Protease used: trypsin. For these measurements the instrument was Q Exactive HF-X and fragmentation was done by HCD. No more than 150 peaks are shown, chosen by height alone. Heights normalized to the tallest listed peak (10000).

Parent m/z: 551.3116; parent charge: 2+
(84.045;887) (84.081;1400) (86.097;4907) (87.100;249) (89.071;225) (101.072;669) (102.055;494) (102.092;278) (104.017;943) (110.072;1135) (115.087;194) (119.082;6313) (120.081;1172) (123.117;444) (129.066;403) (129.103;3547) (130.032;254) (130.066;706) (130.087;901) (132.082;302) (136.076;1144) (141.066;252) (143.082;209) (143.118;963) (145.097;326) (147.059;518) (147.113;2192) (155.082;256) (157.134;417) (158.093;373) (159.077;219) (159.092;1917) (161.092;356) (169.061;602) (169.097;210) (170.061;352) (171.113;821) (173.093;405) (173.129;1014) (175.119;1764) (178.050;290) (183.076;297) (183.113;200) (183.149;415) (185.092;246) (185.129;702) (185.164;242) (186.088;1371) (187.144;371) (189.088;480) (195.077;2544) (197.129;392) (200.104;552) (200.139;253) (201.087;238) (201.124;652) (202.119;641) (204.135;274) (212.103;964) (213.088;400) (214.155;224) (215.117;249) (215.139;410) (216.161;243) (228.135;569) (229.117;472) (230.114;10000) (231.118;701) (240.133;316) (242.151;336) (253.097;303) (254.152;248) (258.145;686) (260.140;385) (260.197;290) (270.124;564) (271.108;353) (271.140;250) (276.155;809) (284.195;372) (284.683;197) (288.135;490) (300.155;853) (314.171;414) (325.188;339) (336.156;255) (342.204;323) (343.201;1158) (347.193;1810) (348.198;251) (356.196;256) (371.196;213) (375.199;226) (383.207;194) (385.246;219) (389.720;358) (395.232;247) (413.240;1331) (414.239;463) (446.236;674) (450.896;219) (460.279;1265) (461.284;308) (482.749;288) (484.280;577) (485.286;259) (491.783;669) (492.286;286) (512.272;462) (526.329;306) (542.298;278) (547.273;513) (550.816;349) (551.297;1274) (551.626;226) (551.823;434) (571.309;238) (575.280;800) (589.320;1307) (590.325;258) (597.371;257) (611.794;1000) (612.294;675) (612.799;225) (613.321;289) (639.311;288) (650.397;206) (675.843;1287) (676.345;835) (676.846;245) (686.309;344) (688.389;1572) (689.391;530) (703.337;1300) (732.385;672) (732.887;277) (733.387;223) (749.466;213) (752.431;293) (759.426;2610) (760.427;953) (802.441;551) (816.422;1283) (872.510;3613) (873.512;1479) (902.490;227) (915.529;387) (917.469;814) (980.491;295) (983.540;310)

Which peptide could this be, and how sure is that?
TQLAVEIAEK (99%)

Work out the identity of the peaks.
| m/z | ion |
|---|---|
| 84.045 | Imm-E-H2O |
| 84.081 | Imm-K-NH3 |
| 86.097 | Imm-L/I |
| 87.100 | Imm-L/I 13C |
| 101.072 | Imm-Q |
| 102.055 | Imm-E |
| 129.103 | y1-H2O |
| 130.087 | y1-NH3 |
| 147.113 | y1 |
| 202.119 | a2 |
| 212.103 | b2-H2O |
| 213.088 | b2-NH3 |
| 230.114 | b2 |
| 231.118 | b2 13C |
| 258.145 | y2-H2O |
| 276.155 | y2 |
| 284.195 | int LAV |
| 300.155 | int AVE |
| 314.171 | int EIA |
| 325.188 | b3-H2O |
| 342.204 | int VEI |
| 343.201 | b3 |
| 347.193 | y3 |
| 348.198 | y3 13C |
| 413.240 | int LAVE |
| 414.239 | int LAVE 13C |
| 460.279 | y4 |
| 461.284 | y4 13C |
| 491.783 | y9-H2O++ |
| 492.286 | y9-H2O++ 13C |
| 571.309 | y5-H2O |
| 589.320 | y5 |
| 590.325 | y5 13C |
| 688.389 | y6 |
| 689.391 | y6 13C |
| 759.426 | y7 |
| 760.427 | y7 13C |
| 872.510 | y8 |
| 873.512 | y8 13C |
| 983.540 | y9-NH3 |
Apparently also in the isolation window: WTIQEAAER (2+, m/z 552.28): y1 175.119, b2 288.135, y3 375.199, y4 446.236, y5 575.280, y6 703.337, y7 816.422, y8 917.469